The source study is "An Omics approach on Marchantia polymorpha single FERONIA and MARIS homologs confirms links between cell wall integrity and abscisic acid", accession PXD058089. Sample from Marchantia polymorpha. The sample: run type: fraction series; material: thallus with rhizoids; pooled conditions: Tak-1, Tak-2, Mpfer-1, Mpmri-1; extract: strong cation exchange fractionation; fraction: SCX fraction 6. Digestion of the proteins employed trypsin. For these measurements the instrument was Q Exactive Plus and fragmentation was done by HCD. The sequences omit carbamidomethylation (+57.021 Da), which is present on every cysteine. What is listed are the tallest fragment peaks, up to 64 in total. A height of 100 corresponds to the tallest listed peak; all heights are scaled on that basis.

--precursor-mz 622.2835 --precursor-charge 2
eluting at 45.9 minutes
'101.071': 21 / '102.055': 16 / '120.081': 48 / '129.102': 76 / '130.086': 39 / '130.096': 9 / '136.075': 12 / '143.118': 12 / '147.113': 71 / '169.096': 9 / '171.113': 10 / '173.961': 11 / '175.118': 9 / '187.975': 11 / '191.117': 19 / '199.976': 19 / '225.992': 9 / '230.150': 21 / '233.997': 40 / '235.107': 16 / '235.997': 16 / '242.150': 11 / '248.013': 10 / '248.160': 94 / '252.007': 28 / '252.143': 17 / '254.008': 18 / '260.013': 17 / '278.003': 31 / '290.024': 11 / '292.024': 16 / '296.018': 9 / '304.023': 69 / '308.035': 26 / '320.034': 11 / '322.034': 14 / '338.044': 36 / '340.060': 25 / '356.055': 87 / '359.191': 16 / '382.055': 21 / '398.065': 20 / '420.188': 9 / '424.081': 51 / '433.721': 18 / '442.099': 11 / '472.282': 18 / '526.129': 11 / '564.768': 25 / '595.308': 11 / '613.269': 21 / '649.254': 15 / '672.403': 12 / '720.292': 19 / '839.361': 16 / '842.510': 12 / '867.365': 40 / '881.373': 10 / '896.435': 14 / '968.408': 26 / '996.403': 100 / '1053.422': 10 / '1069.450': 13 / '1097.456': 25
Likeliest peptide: DFDRDAFETK (firm)
Theoretical neutral mass: 1242.5517 Da; Error: +0.6 ppm; Explained intensity: 45%; Bond coverage: 7 of 9; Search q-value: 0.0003; Measured neutral mass: 1242.552 Da; Stretches of unproven order: F2-D3, R4-D5
What each peak is: 102.055: Imm-E, 120.081: Imm-F, 129.102: y1-H2O, 130.086: y1-NH3, 147.113: y1, 230.150: y2-H2O, 235.107: a2, 248.160: y2, 359.191: y3-H2O, 433.721: y7++, 564.768: y9++, 595.308: y5, 649.254: b5, 720.292: b6, 839.361: a7, 867.365: b7, 968.408: a8, 996.403: b8, 1069.450: a9, 1097.456: b9